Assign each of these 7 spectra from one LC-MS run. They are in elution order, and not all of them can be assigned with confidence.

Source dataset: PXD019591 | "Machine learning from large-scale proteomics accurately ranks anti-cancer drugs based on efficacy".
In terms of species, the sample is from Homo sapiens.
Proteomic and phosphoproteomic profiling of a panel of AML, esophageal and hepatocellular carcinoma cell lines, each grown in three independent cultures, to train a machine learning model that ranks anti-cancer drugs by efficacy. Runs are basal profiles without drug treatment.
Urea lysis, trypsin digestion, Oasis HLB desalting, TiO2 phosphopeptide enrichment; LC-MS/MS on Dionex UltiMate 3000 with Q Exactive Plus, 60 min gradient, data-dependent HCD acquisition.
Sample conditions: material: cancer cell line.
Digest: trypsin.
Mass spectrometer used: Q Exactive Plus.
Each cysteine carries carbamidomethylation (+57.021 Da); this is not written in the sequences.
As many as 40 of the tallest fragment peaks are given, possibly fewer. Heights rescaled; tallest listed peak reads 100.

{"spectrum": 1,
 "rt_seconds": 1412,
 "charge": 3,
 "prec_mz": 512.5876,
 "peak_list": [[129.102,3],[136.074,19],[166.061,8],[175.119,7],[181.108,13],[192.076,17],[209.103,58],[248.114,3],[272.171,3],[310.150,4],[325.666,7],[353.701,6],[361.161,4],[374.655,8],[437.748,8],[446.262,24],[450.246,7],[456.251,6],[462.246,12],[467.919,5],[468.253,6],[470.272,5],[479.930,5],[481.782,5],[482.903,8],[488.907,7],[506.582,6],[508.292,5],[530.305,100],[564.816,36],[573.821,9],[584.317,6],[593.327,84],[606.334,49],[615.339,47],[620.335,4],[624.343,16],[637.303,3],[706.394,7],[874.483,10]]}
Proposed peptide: AHTS(+79.97)PAPAPRPTPR
Chance of being right: 99%
Theoretical neutral mass: 1534.7406 Da
Source protein: Arf-GAP with Rho-GAP domain, ANK repeat and PH domain-containing protein 1 (ARAP1, Q96P48)
Neutral mass: 1534.741 Da
Order not shown by the fragments: P7-R10, P11-T12
Fragment matches: 175.119: y1, 272.171: y2, 470.272: y4, 446.262: y8++, 481.782: y9++, 530.305: y10++, 488.907: y13+++, 209.103: b2, 310.150: b3, 706.394: y6-NH3, 353.701: y6-NH3++, 874.483: y8-NH3, 437.748: y8-NH3++, 564.816: y11-H3PO4++, 615.339: y12-H3PO4++, 181.108: a2, 479.930: p-H3PO4+++, 506.582: p-H2O+++

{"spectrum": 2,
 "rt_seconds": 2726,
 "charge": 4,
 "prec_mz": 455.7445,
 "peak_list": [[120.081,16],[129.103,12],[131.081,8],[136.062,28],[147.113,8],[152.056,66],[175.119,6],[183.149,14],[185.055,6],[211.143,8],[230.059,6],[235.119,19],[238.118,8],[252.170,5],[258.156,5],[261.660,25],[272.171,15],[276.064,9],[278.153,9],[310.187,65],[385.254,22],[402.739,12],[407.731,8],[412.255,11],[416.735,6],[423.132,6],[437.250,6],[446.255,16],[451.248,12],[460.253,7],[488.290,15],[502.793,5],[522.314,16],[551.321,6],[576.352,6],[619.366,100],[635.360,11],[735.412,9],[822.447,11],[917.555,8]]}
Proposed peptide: ASTRPPTLS(+79.97)PIPHIPR
Chance of being right: 75%
Not ruled out: ASTRPPT(+79.97)LSPIPHIPR, 5%
Source protein: Retinoblastoma-associated protein (RB1, P06400)
Neutral mass: 1818.949 Da
Fragment matches (best match): 175.119: y1, 272.171: y2, 385.254: y3, 522.314: y4, 261.660: y4++, 619.366: y5, 310.187: y5++, 822.447: y14-H2O++, 131.081: a2, 183.149: internal PI-CO, 211.143: internal PI, 235.119: internal PH, 258.156: internal TR

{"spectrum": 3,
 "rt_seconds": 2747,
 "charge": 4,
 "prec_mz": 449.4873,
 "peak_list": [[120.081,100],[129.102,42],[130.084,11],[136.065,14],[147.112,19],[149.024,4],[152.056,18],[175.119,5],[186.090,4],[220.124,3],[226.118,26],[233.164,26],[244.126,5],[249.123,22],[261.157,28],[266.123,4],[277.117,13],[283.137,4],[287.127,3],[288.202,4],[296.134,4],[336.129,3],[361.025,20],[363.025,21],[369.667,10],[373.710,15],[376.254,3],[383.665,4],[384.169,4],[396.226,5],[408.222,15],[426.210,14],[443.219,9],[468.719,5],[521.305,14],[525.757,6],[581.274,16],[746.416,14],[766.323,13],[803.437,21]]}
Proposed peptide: LFESHAGHLGPQLFNK
Chance of being right: 90%
Theoretical neutral mass: 1793.9213 Da
Source protein: Uroporphyrinogen decarboxylase (UROD, P06132)
Neutral mass: 1793.920 Da
Peptide ends: one end was not made by the enzyme
Order not shown by the fragments: L1-F2, E3-L9, P11-Q12, F14-N15
Fragment matches: 147.112: y1, 408.222: y3, 521.305: y4, 746.416: y6, 373.710: y6++, 803.437: y7, 261.157: b2, 129.102: y1-H2O, 130.084: y1-NH3, 244.126: y2-NH3, 233.164: a2, 226.118: internal PQ, 249.123: internal FE-CO, 266.123: internal HAG, 277.117: internal FE, 283.137: internal GPQ, 296.134: internal SHA, 120.081: immonium F

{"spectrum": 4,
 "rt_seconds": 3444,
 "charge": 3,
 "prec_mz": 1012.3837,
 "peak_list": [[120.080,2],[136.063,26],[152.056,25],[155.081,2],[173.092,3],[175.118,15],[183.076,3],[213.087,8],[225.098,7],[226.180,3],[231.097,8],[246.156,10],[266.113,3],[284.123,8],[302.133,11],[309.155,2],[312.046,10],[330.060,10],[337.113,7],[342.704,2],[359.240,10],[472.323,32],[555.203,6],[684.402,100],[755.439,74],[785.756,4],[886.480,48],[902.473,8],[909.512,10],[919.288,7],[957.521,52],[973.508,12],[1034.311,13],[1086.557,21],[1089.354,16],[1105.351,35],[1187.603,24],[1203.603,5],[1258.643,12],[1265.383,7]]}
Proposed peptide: HSMM(+15.99)GDDEDACS(+79.97)DTEATEAMAPDILAR
Chance of being right: 45%
Not ruled out: HSM(+15.99)MGDDEDACS(+79.97)DTEATEAMAPDILAR, 35%; HSM(+15.99)MGDDEDACSDT(+79.97)EATEAMAPDILAR, 20%
Source protein: Protein phosphatase inhibitor 2 (PPP1R2, P41236)
Neutral mass: 3034.129 Da
Fragment matches (best match): 175.118: y1, 246.156: y2, 359.240: y3, 472.323: y4, 684.402: y6, 342.704: y6++, 755.439: y7, 886.480: y8, 957.521: y9, 1086.557: y10, 1187.603: y11, 1258.643: y12, 225.098: b2, 919.288: b8, 1034.311: b9, 1105.351: b10, 1265.383: b11, 155.081: internal AT-H2O, 173.092: internal AT, 213.087: internal PD, 231.097: internal TE, 284.123: internal APD, 302.133: internal TEA

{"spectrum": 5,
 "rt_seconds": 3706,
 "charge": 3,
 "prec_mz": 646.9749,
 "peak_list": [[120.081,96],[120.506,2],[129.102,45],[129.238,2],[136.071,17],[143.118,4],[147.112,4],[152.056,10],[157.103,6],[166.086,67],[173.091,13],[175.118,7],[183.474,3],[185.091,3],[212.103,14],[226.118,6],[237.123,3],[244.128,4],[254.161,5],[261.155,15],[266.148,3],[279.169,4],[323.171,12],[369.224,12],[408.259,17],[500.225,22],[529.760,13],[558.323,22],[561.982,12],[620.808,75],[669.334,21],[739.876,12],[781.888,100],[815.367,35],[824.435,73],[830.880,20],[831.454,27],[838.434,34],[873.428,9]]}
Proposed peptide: RPMDSLDSRLS(+79.97)PPAGLF
Chance of being right: 95%
Theoretical neutral mass: 1937.9070 Da
Source protein: Signal transducer and activator of transcription 5A (STAT5A, P42229)
Neutral mass: 1937.903 Da
Peptide ends: one end was not made by the enzyme
Order not shown by the fragments: R1-P2, M3-D4, S5-D7, S8-R9, L10-G15
Fragment matches: 166.086: y1, 279.169: y2, 254.161: b2, 500.225: b4, 815.367: b7, 529.760: b9++, 830.880: b15++, 620.808: b11-H3PO4++, 669.334: b12-H3PO4++, 781.888: b15-H3PO4++, 838.434: b16-H3PO4++, 226.118: internal PAG, 266.148: internal PPA, 323.171: internal PPAG, 120.081: immonium F

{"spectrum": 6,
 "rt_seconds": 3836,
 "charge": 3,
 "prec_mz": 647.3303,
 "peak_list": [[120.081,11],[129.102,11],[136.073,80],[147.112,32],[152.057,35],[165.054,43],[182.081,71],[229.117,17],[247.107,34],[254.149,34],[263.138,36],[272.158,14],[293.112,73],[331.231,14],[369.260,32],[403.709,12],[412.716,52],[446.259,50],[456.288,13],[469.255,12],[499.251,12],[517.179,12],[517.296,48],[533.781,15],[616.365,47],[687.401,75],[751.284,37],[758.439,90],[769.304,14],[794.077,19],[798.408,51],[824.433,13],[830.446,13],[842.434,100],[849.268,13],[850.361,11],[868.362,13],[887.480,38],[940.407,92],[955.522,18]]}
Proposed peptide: RVLSTS(+79.97)TDLEAAVADALK
Chance of being right: 45%
Not ruled out: RVLST(+79.97)STDLEAAVADALK, 30%; RVLSTST(+79.97)DLEAAVADALK, 10%; RVLS(+79.97)TSTDLEAAVADALK, 10%
Source protein: CLIP-associating protein 1 (CLASP1, Q7Z460)
Neutral mass: 1938.969 Da
Fragment matches (best match): 147.112: y1, 331.231: y3, 446.259: y4, 517.296: y5, 616.365: y6, 687.401: y7, 758.439: y8, 887.480: y9, 369.260: b3, 456.288: b4, 940.407: b8, 129.102: y1-H2O, 120.081: b2-NH3++, 842.434: b8-H3PO4, 955.522: b9-H3PO4, 229.117: internal DL

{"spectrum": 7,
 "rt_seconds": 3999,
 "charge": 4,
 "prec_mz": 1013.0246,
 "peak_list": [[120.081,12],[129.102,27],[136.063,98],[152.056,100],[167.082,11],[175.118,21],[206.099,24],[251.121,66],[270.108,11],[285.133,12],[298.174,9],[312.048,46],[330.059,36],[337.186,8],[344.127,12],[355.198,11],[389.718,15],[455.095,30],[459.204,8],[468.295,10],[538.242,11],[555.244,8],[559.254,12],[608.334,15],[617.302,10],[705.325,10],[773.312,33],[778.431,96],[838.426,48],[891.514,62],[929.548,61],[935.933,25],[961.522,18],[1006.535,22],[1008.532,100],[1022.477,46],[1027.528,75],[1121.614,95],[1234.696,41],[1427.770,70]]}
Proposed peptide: MFPMDSKPSLLNPTGSILVSS(+79.97)PLKPNPLDLPQLQHR at M+1
Chance of being right: 35%
Not ruled out: MFPMDSKPSLLNPTGSILVS(+79.97)SPLKPNPLDLPQLQHR at M+1, 15%
Neutral mass: 4048.069 Da (M+1 peak)
Fragment matches (best match): 175.118: y1, 778.431: y6, 389.718: y6++, 891.514: y7, 1006.535: y8, 1427.770: y12, 961.522: y17-H3PO4++, 559.254: b10-NH3++, 251.121: a2, 298.174: internal PSL, 344.127: internal PMD, 120.081: immonium F